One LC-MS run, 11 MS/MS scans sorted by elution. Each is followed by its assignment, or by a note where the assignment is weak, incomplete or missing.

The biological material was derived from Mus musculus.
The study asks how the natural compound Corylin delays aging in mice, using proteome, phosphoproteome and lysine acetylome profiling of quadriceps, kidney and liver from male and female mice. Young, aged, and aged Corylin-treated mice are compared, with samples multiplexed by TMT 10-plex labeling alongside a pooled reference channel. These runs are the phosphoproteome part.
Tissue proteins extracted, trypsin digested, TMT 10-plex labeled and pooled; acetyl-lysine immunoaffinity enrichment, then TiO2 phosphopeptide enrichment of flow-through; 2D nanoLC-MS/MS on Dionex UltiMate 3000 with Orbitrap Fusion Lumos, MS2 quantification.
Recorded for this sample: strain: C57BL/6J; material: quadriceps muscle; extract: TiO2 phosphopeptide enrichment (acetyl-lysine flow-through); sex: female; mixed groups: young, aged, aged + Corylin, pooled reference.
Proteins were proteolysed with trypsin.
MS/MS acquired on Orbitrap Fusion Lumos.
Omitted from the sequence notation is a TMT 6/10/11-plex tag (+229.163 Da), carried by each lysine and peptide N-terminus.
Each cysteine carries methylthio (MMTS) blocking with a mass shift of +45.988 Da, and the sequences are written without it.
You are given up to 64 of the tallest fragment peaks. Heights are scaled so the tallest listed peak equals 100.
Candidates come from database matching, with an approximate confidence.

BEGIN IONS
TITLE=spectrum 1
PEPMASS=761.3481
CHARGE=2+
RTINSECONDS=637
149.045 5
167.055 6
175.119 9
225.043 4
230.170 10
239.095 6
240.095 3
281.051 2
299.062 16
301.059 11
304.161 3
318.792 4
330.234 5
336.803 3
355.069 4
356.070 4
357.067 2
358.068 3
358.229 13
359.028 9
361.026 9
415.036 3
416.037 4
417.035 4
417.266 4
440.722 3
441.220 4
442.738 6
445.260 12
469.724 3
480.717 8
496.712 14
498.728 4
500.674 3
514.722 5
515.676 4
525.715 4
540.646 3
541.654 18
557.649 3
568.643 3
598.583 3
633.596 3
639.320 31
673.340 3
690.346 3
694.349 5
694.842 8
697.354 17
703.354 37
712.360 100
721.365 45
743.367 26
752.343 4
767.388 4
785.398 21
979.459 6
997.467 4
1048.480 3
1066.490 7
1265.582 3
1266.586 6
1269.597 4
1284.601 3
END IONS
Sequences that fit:
1. QSPSSS(+79.97)PTHER | 55%
2. QSPS(+79.97)SSPTHER | 25%
3. QSPSS(+79.97)SPTHER | 15%
Positional isomers that this scan does not fully resolve.
Fragment matches (first sequence): [(175.119, "y1 +R"), (304.161, "y2 +E"), (441.220, "y3 +H"), (639.320, "y5 +PT"), (358.229, "b1 +Q"), (445.260, "b2 +S"), (979.459, "y9-H3PO4"), (1066.490, "y10-H3PO4"), (785.398, "b6-H3PO4"), (330.234, "a1"), (417.266, "a2"), (712.360, "prec-H3PO4++"), (752.343, "prec-H2O++"), (230.170, "tag ion")]

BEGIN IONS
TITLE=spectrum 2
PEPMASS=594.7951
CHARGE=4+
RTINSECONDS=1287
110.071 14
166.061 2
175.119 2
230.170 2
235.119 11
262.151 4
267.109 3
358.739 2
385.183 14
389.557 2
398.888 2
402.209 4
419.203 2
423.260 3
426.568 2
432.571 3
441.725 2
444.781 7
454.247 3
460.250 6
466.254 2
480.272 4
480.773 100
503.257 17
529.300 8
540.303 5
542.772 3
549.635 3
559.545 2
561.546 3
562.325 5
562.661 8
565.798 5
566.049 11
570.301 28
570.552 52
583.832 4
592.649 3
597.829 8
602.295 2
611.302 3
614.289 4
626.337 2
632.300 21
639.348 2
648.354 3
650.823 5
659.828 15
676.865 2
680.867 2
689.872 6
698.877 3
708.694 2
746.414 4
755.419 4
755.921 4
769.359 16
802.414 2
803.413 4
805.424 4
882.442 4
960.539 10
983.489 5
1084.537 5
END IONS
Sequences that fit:
1. KEEDPHTTLHETAS(+79.97)SR | 85%
2. KEEDPHTTLHET(+79.97)ASSR | 10%
Positional isomers that this scan does not fully resolve.
Intensity explained: 80%
Fragment matches (first sequence): [(175.119, "y1 +R"), (262.151, "y2 +S"), (358.739, "b2++ +KE"), (423.260, "b3++ +E"), (960.539, "b4 +D"), (480.773, "b4++"), (529.300, "b5++ +P"), (597.829, "b6++ +H"), (398.888, "b6+++"), (648.354, "b7++ +T"), (432.571, "b7+++"), (698.877, "b8++ +T"), (466.254, "b8+++"), (755.419, "b9++ +L"), (549.635, "b10+++ +H"), (592.649, "b11+++ +E"), (626.337, "b12+++ +T"), (402.209, "y4-H3PO4"), (503.257, "y5-H3PO4"), (632.300, "y6-H3PO4"), (769.359, "y7-H3PO4"), (385.183, "y7-H3PO4++"), (882.442, "y8-H3PO4"), (441.725, "y8-H3PO4++"), (983.489, "y9-H3PO4"), (1084.537, "y10-H3PO4"), (542.772, "y10-H3PO4++"), (611.302, "y11-H3PO4++"), (659.828, "y12-H3PO4++"), (639.348, "b7-H2O++"), (689.872, "b8-H2O++"), (746.414, "b9-H2O++"), (570.301, "prec-H3PO4++++"), (235.119, "PH internal"), (267.109, "HE internal"), (110.071, "immonium H"), (230.170, "tag ion"), (570.552, "prec-H3PO4++++ isotope"), (755.921, "b9++ isotope")]

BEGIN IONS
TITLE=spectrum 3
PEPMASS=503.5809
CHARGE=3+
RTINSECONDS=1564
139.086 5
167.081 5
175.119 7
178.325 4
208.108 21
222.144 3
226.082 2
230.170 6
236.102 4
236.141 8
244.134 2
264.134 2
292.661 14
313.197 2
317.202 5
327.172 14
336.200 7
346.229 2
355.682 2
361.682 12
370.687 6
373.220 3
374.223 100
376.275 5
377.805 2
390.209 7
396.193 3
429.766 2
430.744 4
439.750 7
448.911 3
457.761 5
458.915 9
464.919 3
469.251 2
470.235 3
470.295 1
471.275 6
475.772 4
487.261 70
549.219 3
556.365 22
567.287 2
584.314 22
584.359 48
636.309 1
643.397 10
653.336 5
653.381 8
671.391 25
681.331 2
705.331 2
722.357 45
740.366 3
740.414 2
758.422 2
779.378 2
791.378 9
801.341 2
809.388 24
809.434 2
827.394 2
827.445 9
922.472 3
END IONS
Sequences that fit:
1. SGPLSSS(+79.97)PPSQR | 99%
Intensity explained: 64%
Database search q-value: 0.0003
Fragment matches: [(175.119, "y1 +R"), (390.209, "y3 +SQ"), (487.261, "y4 +P"), (244.134, "y4++"), (584.314, "y5 +P"), (292.661, "y5++"), (317.202, "b1 +S"), (374.223, "b2 +G"), (471.275, "b3 +P"), (584.359, "b4 +L"), (671.391, "b5 +S"), (758.422, "b6 +S"), (469.251, "y4-H2O"), (470.235, "y4-NH3"), (567.287, "y5-NH3"), (653.336, "y6-H3PO4"), (327.172, "y6-H3PO4++"), (740.366, "y7-H3PO4"), (370.687, "y7-H3PO4++"), (827.394, "y8-H3PO4"), (653.381, "b5-H2O"), (740.414, "b6-H2O"), (827.445, "b7-H3PO4"), (346.229, "a2"), (556.365, "a4"), (643.397, "a5"), (230.170, "tag ion")]

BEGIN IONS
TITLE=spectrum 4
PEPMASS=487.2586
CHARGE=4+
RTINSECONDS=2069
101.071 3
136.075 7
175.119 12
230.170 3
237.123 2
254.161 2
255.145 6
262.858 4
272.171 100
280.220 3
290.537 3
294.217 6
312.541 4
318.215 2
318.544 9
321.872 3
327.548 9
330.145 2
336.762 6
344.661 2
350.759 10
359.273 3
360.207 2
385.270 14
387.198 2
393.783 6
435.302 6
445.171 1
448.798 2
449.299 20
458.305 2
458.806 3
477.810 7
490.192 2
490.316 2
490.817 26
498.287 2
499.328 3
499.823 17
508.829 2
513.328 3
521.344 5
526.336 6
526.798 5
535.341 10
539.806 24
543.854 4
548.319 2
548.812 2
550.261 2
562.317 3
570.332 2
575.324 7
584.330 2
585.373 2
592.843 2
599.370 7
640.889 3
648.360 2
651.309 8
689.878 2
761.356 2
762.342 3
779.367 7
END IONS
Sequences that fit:
1. KIS(+79.97)QTAQTYDPR | 98%
Intensity explained: 65%
Fragment matches: [(175.119, "y1 +R"), (272.171, "y2 +P"), (387.198, "y3 +D"), (550.261, "y4 +Y"), (651.309, "y5 +T"), (779.367, "y6 +Q"), (294.217, "b1++ +K"), (350.759, "b2++ +I"), (498.287, "b4++ +S(+79.97)Q"), (548.812, "b5++ +T"), (584.330, "b6++ +A"), (648.360, "b7++ +Q"), (254.161, "y2-H2O"), (255.145, "y2-NH3"), (761.356, "y6-H2O"), (762.342, "y6-NH3"), (385.270, "b3-H3PO4++"), (449.299, "b4-H3PO4++"), (499.823, "b5-H3PO4++"), (539.806, "b5-H2O++"), (535.341, "b6-H3PO4++"), (575.324, "b6-H2O++"), (599.370, "b7-H3PO4++"), (689.878, "b8-H2O++"), (101.071, "immonium Q"), (136.075, "immonium Y"), (230.170, "tag ion")]

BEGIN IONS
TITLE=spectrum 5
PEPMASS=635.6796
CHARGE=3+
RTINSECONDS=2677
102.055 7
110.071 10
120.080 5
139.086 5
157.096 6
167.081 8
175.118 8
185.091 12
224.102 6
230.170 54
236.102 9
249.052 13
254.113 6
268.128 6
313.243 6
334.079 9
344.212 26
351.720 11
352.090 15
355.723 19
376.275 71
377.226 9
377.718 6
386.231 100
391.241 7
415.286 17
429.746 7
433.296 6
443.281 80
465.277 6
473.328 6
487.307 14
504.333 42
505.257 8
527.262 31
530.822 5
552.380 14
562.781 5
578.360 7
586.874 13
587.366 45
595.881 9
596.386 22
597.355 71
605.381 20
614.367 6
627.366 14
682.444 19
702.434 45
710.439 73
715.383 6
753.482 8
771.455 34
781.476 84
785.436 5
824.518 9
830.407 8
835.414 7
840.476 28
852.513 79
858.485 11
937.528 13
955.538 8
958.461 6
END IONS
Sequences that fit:
1. NVPGLAAPSS(+79.97)PTQK | 95%
Intensity explained: 76%
Fragment matches: [(376.275, "y1 +K"), (504.333, "y2 +Q"), (605.381, "y3 +T"), (702.434, "y4 +P"), (351.720, "y4++"), (527.262, "y7++ +PSS(+79.97)"), (562.781, "y8++ +A"), (344.212, "b1 +N"), (443.281, "b2 +V"), (597.355, "b4 +PG"), (710.439, "b5 +L"), (781.476, "b6 +A"), (852.513, "b7 +A"), (487.307, "y2-NH3"), (587.366, "y3-H2O"), (771.455, "y5-H3PO4"), (386.231, "y5-H3PO4++"), (858.485, "y6-H3PO4"), (429.746, "y6-H3PO4++"), (955.538, "y7-H3PO4"), (415.286, "a2"), (682.444, "a5"), (753.482, "a6"), (824.518, "a7"), (157.096, "PS-CO internal"), (167.081, "PS-H2O internal"), (185.091, "PS internal"), (334.079, "PSS(+79.97)-H2O internal"), (352.090, "PSS(+79.97) internal"), (230.170, "tag ion")]

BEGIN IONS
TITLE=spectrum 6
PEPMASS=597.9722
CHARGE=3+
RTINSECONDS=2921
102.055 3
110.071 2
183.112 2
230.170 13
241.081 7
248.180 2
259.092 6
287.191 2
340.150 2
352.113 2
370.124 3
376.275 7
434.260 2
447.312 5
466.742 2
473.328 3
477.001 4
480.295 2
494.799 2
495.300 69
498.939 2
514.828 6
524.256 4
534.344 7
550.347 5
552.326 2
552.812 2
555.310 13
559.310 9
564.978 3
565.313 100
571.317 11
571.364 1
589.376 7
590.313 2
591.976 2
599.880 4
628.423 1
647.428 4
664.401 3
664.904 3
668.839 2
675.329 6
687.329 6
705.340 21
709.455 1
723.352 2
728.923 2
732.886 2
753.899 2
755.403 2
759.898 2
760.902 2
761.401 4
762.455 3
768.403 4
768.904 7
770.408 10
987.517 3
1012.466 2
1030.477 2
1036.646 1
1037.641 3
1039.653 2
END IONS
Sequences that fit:
1. GFS(+79.97)SDARDLSAK | 50%
2. GFSS(+79.97)DARDLSAK | 50%
Positional isomers that this scan does not fully resolve.
Fragment matches (first sequence): [(376.275, "y1 +K"), (447.312, "y2 +A"), (534.344, "y3 +S"), (647.428, "y4 +L"), (762.455, "y5 +D"), (495.300, "y7++ +AR"), (552.812, "y8++ +D"), (287.191, "b1 +G"), (434.260, "b2 +F"), (590.313, "b4-H3PO4"), (705.340, "b5-H3PO4"), (466.742, "b7-H3PO4++"), (524.256, "b8-H3PO4++"), (565.313, "prec-H3PO4+++"), (230.170, "tag ion")]

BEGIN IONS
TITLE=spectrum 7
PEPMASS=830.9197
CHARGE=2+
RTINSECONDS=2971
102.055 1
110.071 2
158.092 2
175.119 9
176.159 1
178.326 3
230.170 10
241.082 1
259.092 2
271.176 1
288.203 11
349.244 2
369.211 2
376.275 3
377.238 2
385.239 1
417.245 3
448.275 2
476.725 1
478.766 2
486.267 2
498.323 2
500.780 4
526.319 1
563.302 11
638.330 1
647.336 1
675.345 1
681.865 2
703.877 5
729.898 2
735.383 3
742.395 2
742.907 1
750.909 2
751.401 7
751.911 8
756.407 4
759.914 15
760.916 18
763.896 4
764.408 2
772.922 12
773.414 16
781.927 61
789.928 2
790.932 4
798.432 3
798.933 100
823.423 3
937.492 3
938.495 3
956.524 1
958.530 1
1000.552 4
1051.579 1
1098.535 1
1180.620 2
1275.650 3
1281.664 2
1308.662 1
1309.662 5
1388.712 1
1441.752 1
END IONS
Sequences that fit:
1. FADGSIRTS(+79.97)ELR | 50%
2. FADGS(+79.97)IRTSELR | 35%
3. FADGSIRT(+79.97)SELR | 10%
Positional isomers that this scan does not fully resolve.
Fragment matches (first sequence): [(175.119, "y1 +R"), (288.203, "y2 +L"), (417.245, "y3 +E"), (1098.535, "y9"), (377.238, "b1 +F"), (448.275, "b2 +A"), (563.302, "b3 +D"), (158.092, "y1-NH3"), (271.176, "y2-NH3"), (486.267, "y4-H3PO4"), (1000.552, "y9-H3PO4"), (500.780, "y9-H3PO4++"), (958.530, "b7-H2O"), (1275.650, "b10-H3PO4"), (638.330, "b10-H3PO4++"), (349.244, "a1"), (781.927, "prec-H3PO4++"), (102.055, "immonium E"), (230.170, "tag ion")]

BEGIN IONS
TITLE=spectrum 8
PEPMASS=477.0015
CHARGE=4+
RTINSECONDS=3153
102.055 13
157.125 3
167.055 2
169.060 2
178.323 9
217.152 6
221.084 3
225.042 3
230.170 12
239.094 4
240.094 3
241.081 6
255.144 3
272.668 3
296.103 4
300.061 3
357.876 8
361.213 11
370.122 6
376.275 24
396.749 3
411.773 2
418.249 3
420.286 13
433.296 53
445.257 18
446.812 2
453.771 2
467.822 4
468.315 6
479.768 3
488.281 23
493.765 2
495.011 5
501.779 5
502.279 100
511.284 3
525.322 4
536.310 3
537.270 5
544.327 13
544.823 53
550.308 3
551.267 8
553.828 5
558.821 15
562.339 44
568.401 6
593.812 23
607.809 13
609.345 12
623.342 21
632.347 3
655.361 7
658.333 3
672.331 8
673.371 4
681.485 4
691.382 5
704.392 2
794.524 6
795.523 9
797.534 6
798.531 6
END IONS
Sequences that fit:
1. TSFRVS(+79.97)NLEEGK | 98%
Intensity explained: 56%
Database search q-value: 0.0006
Fragment matches: [(376.275, "y1 +K"), (433.296, "y2 +G"), (217.152, "y2++"), (562.339, "y3 +E"), (691.382, "y4 +E"), (418.249, "b2 +TS"), (361.213, "b4++ +FR"), (551.267, "b7++ +VS(+79.97)N"), (607.809, "b8++ +L"), (672.331, "b9++ +E"), (544.327, "y3-H2O"), (272.668, "y3-H2O++"), (673.371, "y4-H2O"), (704.392, "b4-NH3"), (445.257, "b6-H3PO4++"), (502.279, "b7-H3PO4++"), (558.821, "b8-H3PO4++"), (623.342, "b9-H3PO4++"), (102.055, "immonium E"), (230.170, "tag ion")]

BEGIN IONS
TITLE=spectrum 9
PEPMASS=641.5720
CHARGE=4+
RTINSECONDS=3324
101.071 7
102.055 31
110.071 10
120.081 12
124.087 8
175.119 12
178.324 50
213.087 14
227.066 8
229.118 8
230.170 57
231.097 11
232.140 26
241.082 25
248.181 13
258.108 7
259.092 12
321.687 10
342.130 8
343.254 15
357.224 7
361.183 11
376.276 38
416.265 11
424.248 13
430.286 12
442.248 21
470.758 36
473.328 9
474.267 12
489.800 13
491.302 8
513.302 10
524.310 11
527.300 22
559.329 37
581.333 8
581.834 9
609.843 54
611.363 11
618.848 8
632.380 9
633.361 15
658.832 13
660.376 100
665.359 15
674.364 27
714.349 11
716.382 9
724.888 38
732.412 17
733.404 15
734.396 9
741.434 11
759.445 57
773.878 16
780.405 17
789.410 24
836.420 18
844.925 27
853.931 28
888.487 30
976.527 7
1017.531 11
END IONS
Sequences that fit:
1. LSETVEETEGNS(+79.97)FKLEGR | 99%
Intensity explained: 63%
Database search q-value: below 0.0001
Fragment matches: [(175.119, "y1 +R"), (232.140, "y2 +G"), (361.183, "y3 +E"), (474.267, "y4 +L"), (416.265, "y5++ +K"), (489.800, "y6++ +F"), (658.832, "y9++ +GNS(+79.97)"), (773.878, "y11++ +TE"), (343.254, "b1 +L"), (430.286, "b2 +S"), (559.329, "b3 +E"), (660.376, "b4 +T"), (759.445, "b5 +V"), (888.487, "b6 +E"), (1017.531, "b7 +E"), (524.310, "y7-H3PO4++"), (581.333, "y8-H3PO4++"), (609.843, "y9-H3PO4++"), (674.364, "y10-H3PO4++"), (714.349, "y10-H2O++"), (724.888, "y11-H3PO4++"), (789.410, "y12-H3PO4++"), (853.931, "y13-H3PO4++"), (741.434, "b5-H2O"), (632.380, "a4"), (213.087, "ET-H2O internal"), (229.118, "VE internal"), (231.097, "ET internal"), (241.082, "EE-H2O internal"), (259.092, "EE internal"), (102.055, "immonium E"), (120.081, "immonium F"), (230.170, "tag ion"), (581.834, "y8-H3PO4++ isotope")]

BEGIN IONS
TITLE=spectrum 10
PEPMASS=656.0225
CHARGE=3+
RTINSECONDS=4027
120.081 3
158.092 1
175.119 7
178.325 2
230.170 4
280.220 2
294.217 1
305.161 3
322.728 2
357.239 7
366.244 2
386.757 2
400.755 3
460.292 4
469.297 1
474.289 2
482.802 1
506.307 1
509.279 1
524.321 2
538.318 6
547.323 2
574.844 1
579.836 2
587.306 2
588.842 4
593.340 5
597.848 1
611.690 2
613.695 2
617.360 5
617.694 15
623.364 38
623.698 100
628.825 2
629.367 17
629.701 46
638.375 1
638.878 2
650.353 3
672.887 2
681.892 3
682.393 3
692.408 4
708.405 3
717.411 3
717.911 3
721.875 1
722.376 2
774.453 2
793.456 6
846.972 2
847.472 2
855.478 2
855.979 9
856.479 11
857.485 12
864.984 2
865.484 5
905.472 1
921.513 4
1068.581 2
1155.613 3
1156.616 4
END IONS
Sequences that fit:
1. KGS(+79.97)SFQTVSALFR | 90%
2. KGSS(+79.97)FQTVSALFR | 5%
Positional isomers that this scan does not fully resolve.
Intensity explained: 33%
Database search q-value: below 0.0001
Fragment matches (first sequence): [(175.119, "y1 +R"), (506.307, "y4 +ALF"), (593.340, "y5 +S"), (692.408, "y6 +V"), (793.456, "y7 +T"), (921.513, "y8 +Q"), (1068.581, "y9 +F"), (1155.613, "y10 +S"), (294.217, "b1++ +K"), (322.728, "b2++ +G"), (587.306, "b6++"), (158.092, "y1-NH3"), (305.161, "y2-NH3"), (357.239, "b3-H3PO4++"), (400.755, "b4-H3PO4++"), (474.289, "b5-H3PO4++"), (538.318, "b6-H3PO4++"), (588.842, "b7-H3PO4++"), (628.825, "b7-H2O++"), (638.375, "b8-H3PO4++"), (681.892, "b9-H3PO4++"), (721.875, "b9-H2O++"), (717.411, "b10-H3PO4++"), (623.364, "prec-H3PO4+++"), (650.353, "prec-NH3+++"), (120.081, "immonium F"), (230.170, "tag ion"), (682.393, "b9-H3PO4++ isotope"), (717.911, "b10-H3PO4++ isotope"), (722.376, "b9-H2O++ isotope"), (1156.616, "y10 isotope")]

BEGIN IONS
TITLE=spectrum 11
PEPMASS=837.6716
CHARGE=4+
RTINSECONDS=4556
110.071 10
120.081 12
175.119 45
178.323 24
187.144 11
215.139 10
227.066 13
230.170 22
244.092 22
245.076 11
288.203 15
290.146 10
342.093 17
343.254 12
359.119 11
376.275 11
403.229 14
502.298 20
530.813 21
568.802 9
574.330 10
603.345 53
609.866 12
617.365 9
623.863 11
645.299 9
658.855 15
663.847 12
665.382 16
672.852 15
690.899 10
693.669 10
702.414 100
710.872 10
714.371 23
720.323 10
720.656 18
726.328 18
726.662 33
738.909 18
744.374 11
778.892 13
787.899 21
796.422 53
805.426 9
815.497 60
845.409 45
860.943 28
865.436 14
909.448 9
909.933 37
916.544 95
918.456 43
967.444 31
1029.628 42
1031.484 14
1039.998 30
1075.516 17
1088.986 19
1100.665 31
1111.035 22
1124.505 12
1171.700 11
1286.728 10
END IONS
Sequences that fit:
1. IHQNRLS(+79.97)SVTEDEDQDAALTIVTVLDR | 95%
2. IHQNRLSS(+79.97)VTEDEDQDAALTIVTVLDR | 5%
Positional isomers that this scan does not fully resolve.
Intensity explained: 83%
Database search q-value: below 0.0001
Fragment matches (first sequence): [(175.119, "y1 +R"), (290.146, "y2 +D"), (403.229, "y3 +L"), (502.298, "y4 +V"), (603.345, "y5 +T"), (702.414, "y6 +V"), (815.497, "y7 +I"), (916.544, "y8 +T"), (1029.628, "y9 +L"), (1100.665, "y10 +A"), (1171.700, "y11 +A"), (1286.728, "y12 +D"), (343.254, "b1 +I"), (672.852, "b9++"), (787.899, "b11++ +TE"), (845.409, "b12++ +D"), (909.933, "b13++ +E"), (967.444, "b14++ +D"), (645.299, "b14+++"), (1031.484, "b15++ +Q"), (1088.986, "b16++ +D"), (726.328, "b16+++"), (1124.505, "b17++ +A"), (530.813, "b7-H3PO4++"), (574.330, "b8-H3PO4++"), (623.863, "b9-H3PO4++"), (663.847, "b9-H2O++"), (714.371, "b10-H2O++"), (738.909, "b11-H3PO4++"), (778.892, "b11-H2O++"), (796.422, "b12-H3PO4++"), (860.943, "b13-H3PO4++"), (918.456, "b14-H3PO4++"), (1039.998, "b16-H3PO4++"), (1075.516, "b17-H3PO4++"), (1111.035, "b18-H3PO4++"), (187.144, "LT-CO internal"), (215.139, "LT internal"), (227.066, "ED-H2O internal"), (244.092, "DQ internal"), (245.076, "ED internal"), (359.119, "DQD internal"), (110.071, "immonium H"), (230.170, "tag ion"), (726.662, "b16+++ isotope")]